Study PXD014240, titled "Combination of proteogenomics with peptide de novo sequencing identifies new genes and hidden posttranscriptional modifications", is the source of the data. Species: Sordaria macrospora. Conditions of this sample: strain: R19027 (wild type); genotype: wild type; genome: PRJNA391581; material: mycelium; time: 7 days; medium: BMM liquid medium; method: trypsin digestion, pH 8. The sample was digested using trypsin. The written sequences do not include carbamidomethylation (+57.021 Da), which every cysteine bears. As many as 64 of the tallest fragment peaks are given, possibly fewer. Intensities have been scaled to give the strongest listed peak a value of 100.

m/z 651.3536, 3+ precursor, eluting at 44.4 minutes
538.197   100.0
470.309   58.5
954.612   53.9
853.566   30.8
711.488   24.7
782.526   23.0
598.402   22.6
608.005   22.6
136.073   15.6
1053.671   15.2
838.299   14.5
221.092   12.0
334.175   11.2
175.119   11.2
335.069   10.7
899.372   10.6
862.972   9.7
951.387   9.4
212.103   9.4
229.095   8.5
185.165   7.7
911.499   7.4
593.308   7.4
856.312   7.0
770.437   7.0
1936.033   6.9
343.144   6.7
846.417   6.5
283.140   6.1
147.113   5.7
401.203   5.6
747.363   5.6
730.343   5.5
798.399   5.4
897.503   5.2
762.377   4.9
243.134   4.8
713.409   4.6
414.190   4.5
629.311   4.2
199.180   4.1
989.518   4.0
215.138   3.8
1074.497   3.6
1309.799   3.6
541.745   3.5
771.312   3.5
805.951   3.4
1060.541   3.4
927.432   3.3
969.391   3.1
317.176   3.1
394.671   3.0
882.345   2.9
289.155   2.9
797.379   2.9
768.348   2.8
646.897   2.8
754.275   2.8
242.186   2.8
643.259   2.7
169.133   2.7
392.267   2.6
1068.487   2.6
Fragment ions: y1 at 175.119, int(PN) at 212.103, int(LK) at 242.186, int(PNA) at 283.140, b3 at 343.144, y4 at 470.309, y5 at 598.402, b6 at 643.259, y12-NH3^2 at 646.897, y6 at 711.488, b7-NH3 at 754.275, b7 at 771.312, y7 at 782.526, y8 at 853.566, b8-NH3 at 882.345, b8 at 899.372, y9 at 954.612, y10 at 1053.671, y12 at 1309.799
Best hit: MPNANDQQVTAALKPVVR (prob. 0.99)
Mods: none | Chemical formula: C83H142N26O26S | Monoisotopic mass: 1951.0309 Da | Precursor error: +4.1 ppm | Intensity explained: 44% | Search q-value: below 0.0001 | Protein match: Piwi domain-containing protein (SMACR_08605, A0A8S8ZP79) | Protein's organism: Sordaria macrospora